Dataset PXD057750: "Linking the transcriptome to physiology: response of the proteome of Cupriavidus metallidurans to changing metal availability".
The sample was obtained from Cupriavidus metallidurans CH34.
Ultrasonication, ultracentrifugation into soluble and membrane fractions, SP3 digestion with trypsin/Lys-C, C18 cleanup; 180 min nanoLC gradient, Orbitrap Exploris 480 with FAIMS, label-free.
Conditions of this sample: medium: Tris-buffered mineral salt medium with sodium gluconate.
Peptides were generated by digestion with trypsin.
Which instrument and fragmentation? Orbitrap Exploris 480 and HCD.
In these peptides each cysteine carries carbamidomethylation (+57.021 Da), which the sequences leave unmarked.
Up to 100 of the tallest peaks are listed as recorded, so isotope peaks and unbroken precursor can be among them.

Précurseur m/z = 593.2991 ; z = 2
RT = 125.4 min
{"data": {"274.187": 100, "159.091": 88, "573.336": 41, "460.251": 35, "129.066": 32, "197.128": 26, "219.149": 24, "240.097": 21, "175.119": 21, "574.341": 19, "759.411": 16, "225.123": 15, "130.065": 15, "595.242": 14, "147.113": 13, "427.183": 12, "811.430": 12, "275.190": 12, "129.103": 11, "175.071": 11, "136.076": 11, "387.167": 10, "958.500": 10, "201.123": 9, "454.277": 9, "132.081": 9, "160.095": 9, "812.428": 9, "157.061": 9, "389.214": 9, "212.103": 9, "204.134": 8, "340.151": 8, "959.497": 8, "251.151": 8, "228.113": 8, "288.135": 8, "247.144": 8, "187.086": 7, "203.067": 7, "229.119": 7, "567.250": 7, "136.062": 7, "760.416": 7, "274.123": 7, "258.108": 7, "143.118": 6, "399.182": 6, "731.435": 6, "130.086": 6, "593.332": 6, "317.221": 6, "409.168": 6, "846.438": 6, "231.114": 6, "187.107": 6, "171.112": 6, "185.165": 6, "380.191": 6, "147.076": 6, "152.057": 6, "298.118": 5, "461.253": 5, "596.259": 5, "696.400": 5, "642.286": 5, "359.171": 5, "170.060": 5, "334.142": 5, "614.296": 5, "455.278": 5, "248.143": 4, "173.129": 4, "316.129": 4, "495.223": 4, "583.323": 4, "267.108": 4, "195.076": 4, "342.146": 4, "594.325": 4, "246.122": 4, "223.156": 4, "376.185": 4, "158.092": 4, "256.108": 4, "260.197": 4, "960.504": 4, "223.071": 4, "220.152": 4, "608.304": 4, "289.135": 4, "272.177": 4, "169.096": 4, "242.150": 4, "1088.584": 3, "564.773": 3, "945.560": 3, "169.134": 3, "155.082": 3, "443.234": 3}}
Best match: (pyro)-QLDSWIADVR
P(correct): 99%
Next best: n/a
Intensity explained: 47% | Cleavages seen: 8 of 9 | Source protein: Cyclopropane-fatty-acyl-phospholipid synthase (cfa, Q1LK06) | Protein positions: 10-19
Labelled peaks: y1 175.119, y2 274.187, y3 389.214, y4 460.251, y5 573.336, y6 759.411, y7 846.438, b2 225.123, b3 340.151, b4 427.183, y1-NH3 158.092, b4-H2O 409.168, a2 197.128, int(DS-CO) 175.071, int(LD-CO) 201.123, int(DS) 203.067, int(LD) 229.119, imm W 159.091, imm W+i 160.095, y2+i 275.190, y4+i 461.253, y5+i 574.341, y6+i 760.416
Further peaks fit a co-eluting peptide: EQFVEWFDLEHLGK [z=3] - y1 147.113, y2 204.134, b2 258.108, y4 454.277, y5 583.323, y6 696.400, y7 811.430, y8 958.500